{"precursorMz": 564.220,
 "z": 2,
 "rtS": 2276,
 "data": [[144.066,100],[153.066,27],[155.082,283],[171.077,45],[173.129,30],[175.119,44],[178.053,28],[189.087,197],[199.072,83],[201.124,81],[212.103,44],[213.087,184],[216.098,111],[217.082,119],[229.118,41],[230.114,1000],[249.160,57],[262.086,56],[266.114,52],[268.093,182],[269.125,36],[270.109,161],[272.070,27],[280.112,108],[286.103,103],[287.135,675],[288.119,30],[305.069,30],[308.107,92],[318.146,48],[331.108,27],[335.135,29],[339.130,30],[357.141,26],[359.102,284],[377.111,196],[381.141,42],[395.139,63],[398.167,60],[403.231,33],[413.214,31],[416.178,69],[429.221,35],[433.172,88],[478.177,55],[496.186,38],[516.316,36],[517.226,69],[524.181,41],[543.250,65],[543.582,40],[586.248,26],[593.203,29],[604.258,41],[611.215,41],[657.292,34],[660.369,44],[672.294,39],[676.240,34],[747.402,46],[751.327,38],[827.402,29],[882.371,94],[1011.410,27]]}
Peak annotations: 230.114: y2, 287.135: y3, 416.178: y4, 517.226: y5, 604.258: y6, 751.327: y7, 217.082: b2, 377.111: b3, 524.181: b4, 611.215: b5, 212.103: y2-H2O, 213.087: y2-NH3, 269.125: y3-H2O, 270.109: y3-NH3, 398.167: y4-H2O, 586.248: y6-H2O, 199.072: b2-H2O, 359.102: b3-H2O, 593.203: b5-H2O, 189.087: a2, 496.186: a4, 155.082: int(GP), 262.086: int(TC[+57.0215]), 280.112: int(C[+57.0215]F-CO), 288.119: int(TEG), 308.107: int(C[+57.0215]F), 395.139: int(C[+57.0215]FS)
Top hit: DTC[+57.0215]FSTEGPN [99%]
Mods: carbamidomethylation on C3
Chemical formula: C45H66N12O20S
Monoisotopic mass: 1126.4237 Da
Share of listed intensity explained: 68%
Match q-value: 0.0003
Precursor neutral mass: 1126.425 Da
Termini: one end was not made by the enzyme

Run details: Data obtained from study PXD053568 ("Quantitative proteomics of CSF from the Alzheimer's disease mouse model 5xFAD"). Organism of origin: Mus musculus. The study tests how amyloid pathology in the 5xFAD Alzheimer's disease mouse model changes the cerebrospinal fluid proteome, using an improved CSF collection method. CSF from 7-month-old 5xFAD mice and wild-type littermates (n = 5 each) was analysed by label-free LC-MS/MS with both data-dependent and data-independent acquisition. Sample conditions: material: cerebrospinal fluid. The digestion used trypsin. Mass spectrometer: Q Exactive HF. Fragmentation method: HCD.